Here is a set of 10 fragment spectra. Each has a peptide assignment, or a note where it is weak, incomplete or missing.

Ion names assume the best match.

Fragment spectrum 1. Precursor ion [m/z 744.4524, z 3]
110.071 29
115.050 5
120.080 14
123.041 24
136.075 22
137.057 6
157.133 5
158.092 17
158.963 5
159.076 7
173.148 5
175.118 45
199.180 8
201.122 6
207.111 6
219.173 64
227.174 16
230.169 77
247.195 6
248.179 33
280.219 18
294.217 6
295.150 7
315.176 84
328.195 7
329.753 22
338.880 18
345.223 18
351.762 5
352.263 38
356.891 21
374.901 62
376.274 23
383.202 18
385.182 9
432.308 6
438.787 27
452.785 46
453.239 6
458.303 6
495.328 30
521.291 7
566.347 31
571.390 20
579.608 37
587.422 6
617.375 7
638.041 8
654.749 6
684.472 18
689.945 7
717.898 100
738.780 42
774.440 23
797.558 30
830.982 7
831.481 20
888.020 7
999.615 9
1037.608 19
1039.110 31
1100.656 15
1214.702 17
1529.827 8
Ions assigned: 175.12 is y1 +R | 345.22 is y3 +GL | 458.30 is y4 +I | 571.39 is y5 +L | 684.47 is y6 +I | 797.56 is y7 +I | 999.62 is y9 +SD | 1100.66 is y10 +T | 1214.70 is y11 +N | 587.42 is b1 +[TMT6plex]-K[TMT6plex] | 294.22 is b1^2 | 452.79 is b3^2 +VW[Dioxidation] | 566.35 is b5^2 +IN | 717.90 is b8^2 +TSD | 774.44 is b9^2 +I | 830.98 is b10^2 +I | 158.09 is y1-NH3 | 328.20 is y3-NH3 | 738.78 is prec-NH3^3 | 230.17 is cleaved tag
Candidates, best first:
- [TMT6plex]-K[TMT6plex]VW[Dioxidation]INTSDIILIGLR | fairly confident
Modified residues: a TMT 6/10/11-plex tag on the N-terminus, a TMT 6/10/11-plex tag on K1 and dioxidation on W3
Stretches of unproven order: V2-W3, S7-D8, G13-L14

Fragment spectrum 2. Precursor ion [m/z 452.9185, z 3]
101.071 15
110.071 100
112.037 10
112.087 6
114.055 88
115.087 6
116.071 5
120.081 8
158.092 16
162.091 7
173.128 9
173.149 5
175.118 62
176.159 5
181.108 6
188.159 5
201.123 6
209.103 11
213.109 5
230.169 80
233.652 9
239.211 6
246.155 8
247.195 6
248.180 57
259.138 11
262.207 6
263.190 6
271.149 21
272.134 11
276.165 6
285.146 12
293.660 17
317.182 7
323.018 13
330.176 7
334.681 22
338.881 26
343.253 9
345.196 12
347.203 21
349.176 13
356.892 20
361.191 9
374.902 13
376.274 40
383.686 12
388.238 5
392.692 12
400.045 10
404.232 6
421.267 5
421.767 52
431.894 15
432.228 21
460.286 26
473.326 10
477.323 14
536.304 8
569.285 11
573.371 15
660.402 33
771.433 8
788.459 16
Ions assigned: none made
Candidates, best first: not identified

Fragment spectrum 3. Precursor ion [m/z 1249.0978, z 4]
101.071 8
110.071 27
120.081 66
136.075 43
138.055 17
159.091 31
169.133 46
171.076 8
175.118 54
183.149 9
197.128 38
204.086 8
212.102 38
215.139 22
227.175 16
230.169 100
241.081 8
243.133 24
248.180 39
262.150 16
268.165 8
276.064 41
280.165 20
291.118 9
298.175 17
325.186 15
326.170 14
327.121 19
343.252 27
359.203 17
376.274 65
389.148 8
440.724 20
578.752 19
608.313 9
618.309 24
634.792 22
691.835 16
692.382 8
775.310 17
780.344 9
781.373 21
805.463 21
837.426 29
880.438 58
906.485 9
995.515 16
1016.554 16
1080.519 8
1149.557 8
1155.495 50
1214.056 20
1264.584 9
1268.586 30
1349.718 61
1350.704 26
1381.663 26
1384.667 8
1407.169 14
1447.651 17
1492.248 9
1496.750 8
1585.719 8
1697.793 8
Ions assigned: 175.12 is y1 +R | 837.43 is y6 | 1447.65 is y11 | 1697.79 is y13 +IH | 343.25 is b1 +[TMT6plex]-L | 618.31 is b3 +C[Carbamidomethyl]D | 781.37 is b4 +Y | 880.44 is b5 +V | 1155.50 is b7 +C[Carbamidomethyl]D | 1268.59 is b8 +L | 1381.66 is b9 +L | 280.17 is internal TPV-H2O | 298.18 is internal TPV | 325.19 is internal VQP | 389.15 is internal C[Carbamidomethyl]DL | 101.07 is imm Q | 110.07 is imm H | 120.08 is imm F | 136.08 is imm Y | 230.17 is cleaved tag
Candidates, best first:
- [TMT6plex]-LC[Carbamidomethyl]DYVC[Carbamidomethyl]DLLLEESNVQPVSTPVTVC[Carbamidomethyl]GDIHGQFYDLC[Carbamidomethyl]ELFR as its M+3 isotope | leaning
- [TMT6plex]-LC[Carbamidomethyl]DYVC[Carbamidomethyl]DLLLEESN[Deamidated]VQPVSTPVTVC[Carbamidomethyl]GDIHGQFYDLC[Carbamidomethyl]ELFR as its M+2 isotope | doubtful
A deamidated peptide is hard to tell from a heavier isotope of the unmodified one.
Organism: Mus musculus

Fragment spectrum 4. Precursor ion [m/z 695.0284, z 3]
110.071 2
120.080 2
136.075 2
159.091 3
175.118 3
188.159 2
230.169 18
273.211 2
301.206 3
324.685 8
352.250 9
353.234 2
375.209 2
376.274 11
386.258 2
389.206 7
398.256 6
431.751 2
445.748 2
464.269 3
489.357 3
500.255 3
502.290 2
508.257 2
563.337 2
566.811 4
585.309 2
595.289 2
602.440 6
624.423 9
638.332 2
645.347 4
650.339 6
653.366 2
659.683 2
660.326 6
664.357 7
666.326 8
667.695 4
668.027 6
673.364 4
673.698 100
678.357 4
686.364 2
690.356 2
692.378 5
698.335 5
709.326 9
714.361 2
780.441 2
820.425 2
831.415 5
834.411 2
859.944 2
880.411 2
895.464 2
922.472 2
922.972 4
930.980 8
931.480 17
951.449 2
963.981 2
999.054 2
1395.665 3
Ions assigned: 175.12 is y1 +R | 508.26 is y4 +M[Dioxidation]VA | 678.36 is y6 +GI | 880.41 is y8 +SD | 951.45 is y9 +A | 324.69 is b3^2 +[TMT6plex]-RFD | 389.21 is b4^2 +E | 445.75 is b5^2 +I | 502.29 is b6^2 +L | 566.81 is b7^2 +E | 120.08 is imm F | 230.17 is cleaved tag
Candidates, best first:
- [TMT6plex]-RFDEILEASDGIM[Dioxidation]VAR | tentative

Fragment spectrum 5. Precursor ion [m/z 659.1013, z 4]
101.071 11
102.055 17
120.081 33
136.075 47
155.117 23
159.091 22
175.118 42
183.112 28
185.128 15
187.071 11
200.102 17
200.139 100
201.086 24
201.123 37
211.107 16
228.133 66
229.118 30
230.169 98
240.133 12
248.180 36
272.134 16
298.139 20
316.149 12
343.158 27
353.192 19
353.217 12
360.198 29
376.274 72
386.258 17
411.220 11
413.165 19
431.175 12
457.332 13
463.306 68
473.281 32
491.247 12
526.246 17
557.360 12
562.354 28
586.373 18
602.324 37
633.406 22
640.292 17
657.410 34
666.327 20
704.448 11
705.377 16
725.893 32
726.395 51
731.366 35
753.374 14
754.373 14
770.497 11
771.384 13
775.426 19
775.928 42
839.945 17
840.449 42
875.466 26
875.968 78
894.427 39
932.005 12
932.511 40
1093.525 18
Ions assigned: 175.12 is y1 +R | 360.20 is y3 +AN | 473.28 is y4 +I | 602.32 is y5 +E | 731.37 is y6 +E | 894.43 is y7 +Y | 1093.53 is y9 +AQ | 725.89 is y10^2 +K[TMT6plex] | 775.43 is y11^2 +V | 839.95 is y12^2 +E | 875.47 is y13^2 +A | 932.01 is y14^2 +I | 840.45 is y20^3 | 228.13 is b2 +NL | 343.16 is b3 +D | 771.38 is b7 | 272.13 is y2-NH3 | 211.11 is b2-NH3 | 640.29 is b6-H2O | 753.37 is b7-H2O | 200.14 is a2 | 298.14 is internal LDS-H2O | 316.15 is internal LDS | 431.18 is internal DLDS | 557.36 is internal K[TMT6plex]AQ | 586.37 is internal EVK[TMT6plex] | 657.41 is internal AEVK[TMT6plex] | 101.07 is imm Q | 102.06 is imm E | 136.08 is imm Y | 230.17 is cleaved tag | 726.40 is y10^2 M+1
Candidates, best first:
- NLDLDSIIAEVK[TMT6plex]AQYEEIANR | confident
Modified residues: a TMT 6/10/11-plex tag on K12
Organism: Homo sapiens
Stretches of unproven order: L4-I7, A13-Q14, A19-N20

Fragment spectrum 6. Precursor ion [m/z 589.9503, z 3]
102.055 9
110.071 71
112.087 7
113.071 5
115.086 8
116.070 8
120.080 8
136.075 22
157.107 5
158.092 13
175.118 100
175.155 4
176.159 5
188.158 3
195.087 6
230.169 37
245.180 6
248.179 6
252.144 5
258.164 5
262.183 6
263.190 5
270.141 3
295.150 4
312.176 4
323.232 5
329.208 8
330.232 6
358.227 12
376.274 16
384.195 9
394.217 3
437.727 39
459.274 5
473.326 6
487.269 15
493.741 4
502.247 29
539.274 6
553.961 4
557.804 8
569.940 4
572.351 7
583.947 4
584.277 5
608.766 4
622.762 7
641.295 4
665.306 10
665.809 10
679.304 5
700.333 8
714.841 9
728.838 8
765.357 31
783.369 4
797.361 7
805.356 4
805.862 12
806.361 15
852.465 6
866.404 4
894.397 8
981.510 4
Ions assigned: 175.12 is y1 +R | 312.18 is y2 +H | 852.47 is y8 | 502.25 is y9^2 +E[Cation:Na] | 641.30 is y11^2 +YD | 358.23 is b1 +[TMT6plex]-Q | 487.27 is b2 +E | 765.36 is b4 +YD | 797.36 is b12^2 | 157.11 is y1-H2O | 158.09 is y1-NH3 | 295.15 is y2-NH3 | 394.22 is y3-NH3 | 330.23 is a1 | 459.27 is a2 | 583.95 is prec-H2O^3 | 584.28 is prec-NH3^3 | 102.06 is imm E | 110.07 is imm H | 112.09 is imm R-NH3 | 136.08 is imm Y | 230.17 is cleaved tag
Candidates, best first:
- [TMT6plex]-QEYDESGPSIVHR plus a sodium ion in place of a proton (+21.982 Da), site not determined | fairly confident

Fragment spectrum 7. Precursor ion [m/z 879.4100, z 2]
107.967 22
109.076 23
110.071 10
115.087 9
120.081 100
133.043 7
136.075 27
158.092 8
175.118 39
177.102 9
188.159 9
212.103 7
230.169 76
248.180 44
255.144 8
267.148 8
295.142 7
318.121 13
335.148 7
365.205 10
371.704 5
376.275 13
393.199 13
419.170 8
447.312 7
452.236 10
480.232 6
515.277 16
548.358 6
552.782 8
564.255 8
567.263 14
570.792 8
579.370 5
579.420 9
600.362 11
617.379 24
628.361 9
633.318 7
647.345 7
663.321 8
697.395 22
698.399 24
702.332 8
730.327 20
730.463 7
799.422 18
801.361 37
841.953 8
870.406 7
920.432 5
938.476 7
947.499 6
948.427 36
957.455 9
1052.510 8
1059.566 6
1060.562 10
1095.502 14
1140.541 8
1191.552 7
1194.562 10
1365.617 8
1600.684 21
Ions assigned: 175.12 is y1 +R | 335.15 is y2 +C[Carbamidomethyl] | 564.26 is y4 +QT | 663.32 is y5 +V | 957.46 is y7 +FF | 1191.55 is y9 +YA | 1365.62 is y11 +SS | 393.20 is b1 +[TMT6plex]-M[Dioxidation] | 480.23 is b2 +S | 567.26 is b3 +S | 730.33 is b4 +Y | 801.36 is b5 +A | 948.43 is b6 +F | 1095.50 is b7 +F | 1194.56 is b8 +V | 158.09 is y1-NH3 | 318.12 is y2-NH3 | 419.17 is y3-NH3 | 365.21 is a1 | 452.24 is a2 | 702.33 is a4 | 920.43 is a6 | 870.41 is prec-H2O^2 | 267.15 is internal FF-CO | 295.14 is internal FF | 120.08 is imm F | 133.04 is imm C(cam) | 136.08 is imm Y | 230.17 is cleaved tag
Candidates, best first:
- [TMT6plex]-M[Dioxidation]SSYAFFVQTC[Carbamidomethyl]R | fairly confident
Modified residues: a TMT 6/10/11-plex tag on the N-terminus, dioxidation on M1 and carbamidomethylation on C11
Stretches of unproven order: Q9-T10

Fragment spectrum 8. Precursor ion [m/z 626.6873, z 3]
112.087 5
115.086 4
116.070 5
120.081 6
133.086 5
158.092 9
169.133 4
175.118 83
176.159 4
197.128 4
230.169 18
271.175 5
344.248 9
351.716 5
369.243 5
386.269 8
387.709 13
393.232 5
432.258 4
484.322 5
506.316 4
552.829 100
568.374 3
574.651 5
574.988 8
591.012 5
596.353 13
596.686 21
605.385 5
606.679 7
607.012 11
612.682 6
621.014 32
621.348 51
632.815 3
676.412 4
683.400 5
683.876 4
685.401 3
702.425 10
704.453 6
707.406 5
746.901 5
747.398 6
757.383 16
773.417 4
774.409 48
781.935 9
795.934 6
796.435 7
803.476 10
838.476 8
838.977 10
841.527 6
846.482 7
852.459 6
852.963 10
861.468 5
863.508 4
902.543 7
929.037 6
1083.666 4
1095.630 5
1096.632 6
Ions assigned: none made
Candidates, best first: not identified

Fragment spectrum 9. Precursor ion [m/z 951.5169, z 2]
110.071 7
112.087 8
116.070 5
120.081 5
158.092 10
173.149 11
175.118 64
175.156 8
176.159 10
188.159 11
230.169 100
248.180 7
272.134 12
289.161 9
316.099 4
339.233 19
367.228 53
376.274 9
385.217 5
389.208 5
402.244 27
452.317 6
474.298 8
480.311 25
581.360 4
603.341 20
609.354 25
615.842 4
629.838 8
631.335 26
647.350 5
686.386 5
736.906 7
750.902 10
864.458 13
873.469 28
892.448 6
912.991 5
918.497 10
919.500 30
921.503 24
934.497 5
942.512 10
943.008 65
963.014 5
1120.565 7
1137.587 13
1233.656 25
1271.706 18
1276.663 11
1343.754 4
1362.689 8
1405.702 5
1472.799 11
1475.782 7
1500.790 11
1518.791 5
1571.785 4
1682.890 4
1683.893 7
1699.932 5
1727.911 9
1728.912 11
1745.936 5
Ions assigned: 175.12 is y1 +R | 289.16 is y2 +N | 402.24 is y3 +L | 919.50 is y7 | 1271.71 is y11 | 367.23 is b1 +[TMT6plex]-H | 480.31 is b2 +L | 631.34 is b3 +E[Cation:Na] | 629.84 is b9^2 | 686.39 is b10^2 +L | 1500.79 is b11 +E | 750.90 is b11^2 | 1727.91 is b13 +LN | 864.46 is b13^2 | 158.09 is y1-NH3 | 272.13 is y2-NH3 | 385.22 is y3-NH3 | 1405.70 is y12-NH3 | 1518.79 is y13-NH3 | 339.23 is a1 | 452.32 is a2 | 603.34 is a3 | 1472.80 is a11 | 1699.93 is a13 | 942.51 is prec-H2O^2 | 943.01 is prec-NH3^2 | 110.07 is imm H | 112.09 is imm R-NH3 | 120.08 is imm F | 230.17 is cleaved tag | 1728.91 is b13 M+1
Candidates, best first:
- [TMT6plex]-HLEPALAFQLELNR, carrying a sodium ion in place of a proton (+21.982 Da) at an undetermined site | fairly confident
Organism: Mus musculus

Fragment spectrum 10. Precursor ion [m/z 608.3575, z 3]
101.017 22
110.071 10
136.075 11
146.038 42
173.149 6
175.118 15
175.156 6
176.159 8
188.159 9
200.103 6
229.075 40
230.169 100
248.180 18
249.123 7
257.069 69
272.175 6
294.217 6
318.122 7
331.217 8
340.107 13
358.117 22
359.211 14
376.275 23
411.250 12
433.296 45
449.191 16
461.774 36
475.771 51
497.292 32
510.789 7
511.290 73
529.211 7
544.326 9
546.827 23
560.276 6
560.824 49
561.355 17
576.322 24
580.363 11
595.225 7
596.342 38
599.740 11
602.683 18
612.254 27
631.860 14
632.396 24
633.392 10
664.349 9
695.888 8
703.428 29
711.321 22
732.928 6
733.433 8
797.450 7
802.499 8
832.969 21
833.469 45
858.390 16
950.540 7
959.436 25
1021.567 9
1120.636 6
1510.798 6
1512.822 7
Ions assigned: 376.28 is y1 +K[TMT6plex] | 433.30 is y2 +G | 561.36 is y3 +Q | 632.40 is y4 +A | 703.43 is y5 +A | 802.50 is y6 +V | 294.22 is b1^2 +[TMT6plex]-K[TMT6plex] | 411.25 is b3^2 +AM[Dioxidation] | 950.54 is b4 +E | 475.77 is b4^2 | 1021.57 is b5 +A | 511.29 is b5^2 | 1120.64 is b6 +V | 560.82 is b6^2 | 596.34 is b7^2 +A | 631.86 is b8^2 +A | 695.89 is b9^2 +Q | 544.33 is y3-NH3 | 602.68 is prec-NH3^3 | 230.17 is cleaved tag
Candidates, best first:
- [TMT6plex]-K[TMT6plex]AM[Dioxidation]EAVAAQGK[TMT6plex] | fairly confident
Modified residues: a TMT 6/10/11-plex tag on the N-terminus, a TMT 6/10/11-plex tag on K1, dioxidation on M3 and a TMT 6/10/11-plex tag on K11
Stretches of unproven order: A2-M3

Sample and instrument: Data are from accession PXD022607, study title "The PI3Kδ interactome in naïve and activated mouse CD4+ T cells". Derived from Mus musculus. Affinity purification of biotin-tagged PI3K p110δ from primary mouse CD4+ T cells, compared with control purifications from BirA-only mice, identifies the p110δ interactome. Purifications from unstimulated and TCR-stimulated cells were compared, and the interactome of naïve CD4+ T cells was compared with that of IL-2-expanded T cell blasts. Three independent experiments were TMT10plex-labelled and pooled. Sample details: material: CD4+ T cell blasts; extract: streptavidin affinity purification; mixed: p110δ-AviTag vs control pull-down, unstimulated vs TCR-stimulated. The peptides result from digestion with trypsin. Instrument used: Q Exactive Plus. Fragmentation used: HCD.